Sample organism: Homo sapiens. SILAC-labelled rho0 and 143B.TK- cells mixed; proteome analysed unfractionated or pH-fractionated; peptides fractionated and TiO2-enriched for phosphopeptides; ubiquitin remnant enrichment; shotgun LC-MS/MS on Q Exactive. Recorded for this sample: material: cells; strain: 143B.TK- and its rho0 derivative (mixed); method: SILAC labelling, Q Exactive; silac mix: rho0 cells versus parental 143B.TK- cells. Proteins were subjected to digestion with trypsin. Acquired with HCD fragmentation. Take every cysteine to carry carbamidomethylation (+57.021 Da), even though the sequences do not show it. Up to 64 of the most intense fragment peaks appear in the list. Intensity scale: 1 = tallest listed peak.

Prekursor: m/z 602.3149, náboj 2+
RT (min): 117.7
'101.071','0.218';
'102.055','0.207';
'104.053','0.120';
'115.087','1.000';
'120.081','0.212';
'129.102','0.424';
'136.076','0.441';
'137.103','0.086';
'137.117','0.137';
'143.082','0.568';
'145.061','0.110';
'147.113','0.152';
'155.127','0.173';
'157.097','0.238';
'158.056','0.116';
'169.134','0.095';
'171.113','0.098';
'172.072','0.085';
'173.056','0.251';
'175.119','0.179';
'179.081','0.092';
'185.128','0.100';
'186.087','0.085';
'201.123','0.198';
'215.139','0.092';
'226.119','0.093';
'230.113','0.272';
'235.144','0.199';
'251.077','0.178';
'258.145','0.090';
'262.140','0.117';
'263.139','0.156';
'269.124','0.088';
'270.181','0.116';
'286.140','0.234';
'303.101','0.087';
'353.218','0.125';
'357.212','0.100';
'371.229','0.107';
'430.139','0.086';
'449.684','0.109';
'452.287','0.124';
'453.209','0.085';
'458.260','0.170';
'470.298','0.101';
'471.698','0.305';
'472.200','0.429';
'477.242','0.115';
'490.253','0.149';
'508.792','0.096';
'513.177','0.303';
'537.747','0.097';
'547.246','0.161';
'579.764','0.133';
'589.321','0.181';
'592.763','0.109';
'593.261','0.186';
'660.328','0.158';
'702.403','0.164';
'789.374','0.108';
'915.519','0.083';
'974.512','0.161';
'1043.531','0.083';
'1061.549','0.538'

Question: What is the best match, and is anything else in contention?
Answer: (+43.01)-VSGSQIVDIDK
Estimated confidence: 0.99

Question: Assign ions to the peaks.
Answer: imm. Q 101.071, a(1)+ 115.087, y(1)-H2O+ 129.102, b(1)+ 143.082, y(1)+ 147.113, b(2)+ 230.113, y(2)+ 262.140, b(3)-H2O+ 269.124, y(3)-H2O+ 357.212, y(4)+ 490.253, y(5)+ 589.321, y(6)+ 702.403, y(9)+ 974.512, y(10)-H2O+ 1043.531, y(10)+ 1061.549

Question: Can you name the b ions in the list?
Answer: b1 and b2.

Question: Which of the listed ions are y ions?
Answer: y1, y2, y4, y5, y6, y9 and y10.

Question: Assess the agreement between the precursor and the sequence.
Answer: Taking 602.3144 as the calculated m/z, the error equals +0.8 ppm.

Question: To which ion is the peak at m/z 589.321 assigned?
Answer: The signal at m/z 589.321 corresponds to y(5)+, namely the last 5 residues (VDIDK), charge 1+.